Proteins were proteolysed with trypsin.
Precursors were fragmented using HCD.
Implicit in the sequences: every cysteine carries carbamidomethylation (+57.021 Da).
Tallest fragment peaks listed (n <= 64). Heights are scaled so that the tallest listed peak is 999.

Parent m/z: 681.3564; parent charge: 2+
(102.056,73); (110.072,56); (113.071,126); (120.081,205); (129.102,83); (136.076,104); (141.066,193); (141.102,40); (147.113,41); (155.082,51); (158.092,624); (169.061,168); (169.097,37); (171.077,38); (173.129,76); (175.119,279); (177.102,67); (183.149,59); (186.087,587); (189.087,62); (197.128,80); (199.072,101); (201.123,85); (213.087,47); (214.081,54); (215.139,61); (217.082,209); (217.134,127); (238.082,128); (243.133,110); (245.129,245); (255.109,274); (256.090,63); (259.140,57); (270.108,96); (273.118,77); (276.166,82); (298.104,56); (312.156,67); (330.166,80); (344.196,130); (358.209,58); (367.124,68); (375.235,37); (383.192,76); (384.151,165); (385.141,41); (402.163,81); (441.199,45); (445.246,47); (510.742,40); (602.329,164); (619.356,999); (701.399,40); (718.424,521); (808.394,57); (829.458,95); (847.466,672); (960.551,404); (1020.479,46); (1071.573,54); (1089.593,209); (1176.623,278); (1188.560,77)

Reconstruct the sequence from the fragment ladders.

In neutral form, the 2+ precursor at m/z 681.3564 has a mass of 1360.698 Da.

y series, read from the C-terminus, starting from water plus a proton (19.018):
y1 175.119: +156.101 = R
y2 276.166: +101.047 = T
y3 375.235: +99.069 = V
y5 619.356: +244.121 = perhaps F + P, or L/I + M (order unknown)
y6 718.424: +99.068 = V
y7 847.466: +129.042 = E
y8 960.551: +113.085 = L/I
y9 1089.593: +129.042 = E
y10 1176.623: +87.030 = S
Going from the last y ion to the whole peptide (MH+): 185.08 = perhaps A + N, or G + Q (order unknown)

The b ladder begins at 1.007 (a proton) and is read from the N-terminus:
b2 186.087: +185.080 = perhaps A + N, or G + Q (order unknown)
b3 273.118: +87.031 = S
b4 402.163: +129.045 = E

Partial sequence: [185.080 Da]SELEV[244.121 Da]VTR. Each L may be isoleucine.

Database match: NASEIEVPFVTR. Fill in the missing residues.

- NA: calculated 185.080, observed 185.080
- PF: calculated 244.121, observed 244.121
Total: 1360.699 Da calculated, 1360.698 Da from the precursor.

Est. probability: 99%
Annotation: 619.36 y5, 847.47 y7, 158.09 a2, 186.09 b2, 718.42 y6, 960.55 y8, 175.12 y1, 1176.62 y10, 255.11 b3-H2O, 245.13 internal PF, 1089.59 y9, 217.08 internal SE, 120.08 Imm-F, 169.06 b2-NH3, 384.15 b4-H2O, 602.33 y5-NH3, 344.20 internal VPF, 217.13 internal PF-CO, 243.13 internal EI, 199.07 internal SE-H2O, 829.46 y7-H2O, 201.12 internal VT, 276.17 y2, 402.16 b4, 197.13 internal VP, 330.17 internal SEI, 273.12 b3, 173.13 internal VT-CO, 102.06 Imm-E, 312.16 internal SEI-H2O, 256.09 b3-NH3, 189.09 internal SE-CO, 215.14 internal EI-CO, 358.21 y3-NH3, 259.14 y2-NH3, 1071.57 y9-H2O, 445.25 internal PFVT, 701.40 y6-NH3, 375.24 y3